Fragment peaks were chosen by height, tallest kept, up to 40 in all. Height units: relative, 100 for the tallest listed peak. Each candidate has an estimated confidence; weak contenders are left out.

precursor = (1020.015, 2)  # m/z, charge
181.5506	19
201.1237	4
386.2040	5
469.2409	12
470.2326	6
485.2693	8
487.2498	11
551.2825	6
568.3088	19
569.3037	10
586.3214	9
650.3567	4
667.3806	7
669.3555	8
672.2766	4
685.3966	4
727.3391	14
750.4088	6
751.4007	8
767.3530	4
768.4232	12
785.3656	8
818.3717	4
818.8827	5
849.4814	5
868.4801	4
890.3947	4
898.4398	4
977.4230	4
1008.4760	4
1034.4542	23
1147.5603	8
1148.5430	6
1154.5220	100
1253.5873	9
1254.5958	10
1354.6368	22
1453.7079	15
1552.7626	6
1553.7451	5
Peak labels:
1154.52 y9
1253.59 y10
1354.64 y11
1453.71 y12
1552.76 y13
201.12 b2
487.25 b5
586.32 b6
685.40 b7
469.24 b5-H2O
568.31 b6-H2O
667.38 b7-H2O
768.42 b8-H2O
868.48 b9-NH3
386.20 int(VTNA)
1254.60 y10 iso1
Likeliest peptide: TVTNAVVTVPAYFND(+57.02)SQR
Conf.: 0.35
Not ruled out: another sequence or form (0.65)
Neutral mass: 2038.015 Da

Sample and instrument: The sample comes from Mus musculus. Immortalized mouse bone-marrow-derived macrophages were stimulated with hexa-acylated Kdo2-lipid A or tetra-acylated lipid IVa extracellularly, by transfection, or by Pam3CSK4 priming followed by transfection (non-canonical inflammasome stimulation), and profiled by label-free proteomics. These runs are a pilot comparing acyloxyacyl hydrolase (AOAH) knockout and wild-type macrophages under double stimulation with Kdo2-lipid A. Urea lysis, TCEP reduction, iodoacetamide alkylation, overnight trypsin digestion, C18 ZipTip desalting; nano-LC C18 50 cm column, 190 min gradient, Orbitrap Fusion Eclipse, positive mode, data-dependent HCD, label-free. The sample: strain: immortalized bone-marrow-derived macrophages (iBMDM); material: cells; genotype: wild type; treatment: Pam3CSK4 priming then transfected Kdo2-lipid A (double stimulation); time: 6 h priming then 24 h transfection. Digestion protease: trypsin. Fragmentation | HCD.